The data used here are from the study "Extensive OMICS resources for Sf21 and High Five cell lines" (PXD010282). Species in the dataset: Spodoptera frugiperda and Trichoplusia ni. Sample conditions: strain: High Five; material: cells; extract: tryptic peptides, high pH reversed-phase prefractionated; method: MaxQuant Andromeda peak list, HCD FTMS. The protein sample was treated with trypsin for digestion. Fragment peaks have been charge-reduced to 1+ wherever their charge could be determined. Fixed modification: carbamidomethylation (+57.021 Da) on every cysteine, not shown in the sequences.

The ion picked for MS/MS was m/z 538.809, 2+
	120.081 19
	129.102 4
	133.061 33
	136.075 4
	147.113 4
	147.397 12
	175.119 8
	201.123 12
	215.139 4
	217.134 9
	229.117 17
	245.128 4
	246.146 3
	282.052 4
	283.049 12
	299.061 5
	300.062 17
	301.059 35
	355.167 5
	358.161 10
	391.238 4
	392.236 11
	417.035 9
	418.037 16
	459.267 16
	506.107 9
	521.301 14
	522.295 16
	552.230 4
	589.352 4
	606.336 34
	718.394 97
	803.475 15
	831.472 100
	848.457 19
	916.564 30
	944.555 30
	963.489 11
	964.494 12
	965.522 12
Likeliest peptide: RFVSVELLN (0.95)
Modified residues: none; Formula: C49H81N13O14; Matched intensity: 51%; Bond coverage: 4 of 8; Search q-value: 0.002; Measured neutral mass: 1075.603 Da; Order taken from the database: R1-V5
Assignments: 120.081 Imm-F, 133.061 y1, 229.117 y2-NH3, 246.146 y2, 589.352 b5, 718.394 b6, 803.475 a7, 831.472 b7, 916.564 a8, 944.555 b8